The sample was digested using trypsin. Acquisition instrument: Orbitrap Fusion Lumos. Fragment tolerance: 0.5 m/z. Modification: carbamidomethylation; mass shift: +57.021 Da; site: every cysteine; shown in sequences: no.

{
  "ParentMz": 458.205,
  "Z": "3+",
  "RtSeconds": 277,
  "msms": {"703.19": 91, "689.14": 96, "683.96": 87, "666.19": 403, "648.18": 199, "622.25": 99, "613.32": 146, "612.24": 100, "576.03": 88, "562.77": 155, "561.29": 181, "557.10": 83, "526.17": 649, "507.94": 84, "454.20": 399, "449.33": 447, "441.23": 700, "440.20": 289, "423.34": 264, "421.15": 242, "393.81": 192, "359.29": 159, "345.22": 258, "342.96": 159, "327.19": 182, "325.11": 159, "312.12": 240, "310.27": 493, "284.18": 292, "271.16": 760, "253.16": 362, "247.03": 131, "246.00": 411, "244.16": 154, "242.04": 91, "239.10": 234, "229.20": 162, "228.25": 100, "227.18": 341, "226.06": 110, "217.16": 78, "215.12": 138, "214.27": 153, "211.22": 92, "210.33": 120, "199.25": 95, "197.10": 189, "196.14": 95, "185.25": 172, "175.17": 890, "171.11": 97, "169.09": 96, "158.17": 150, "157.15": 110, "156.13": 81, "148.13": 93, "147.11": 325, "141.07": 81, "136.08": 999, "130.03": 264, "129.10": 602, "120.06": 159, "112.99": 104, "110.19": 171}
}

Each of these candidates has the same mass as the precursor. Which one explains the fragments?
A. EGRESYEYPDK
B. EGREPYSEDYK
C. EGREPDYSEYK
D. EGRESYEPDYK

Candidate C.

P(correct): 99%
Interpreted peaks:
- 129.10: y1-H2O
- 136.08: immonium Y
- 147.11: y1
- 169.09: b2-H2O
- 310.27: y2
- 342.96: b6++ or b3
- 345.22: y5++
- 454.20: b4-H2O
- 526.17: y4
- 622.25: y10++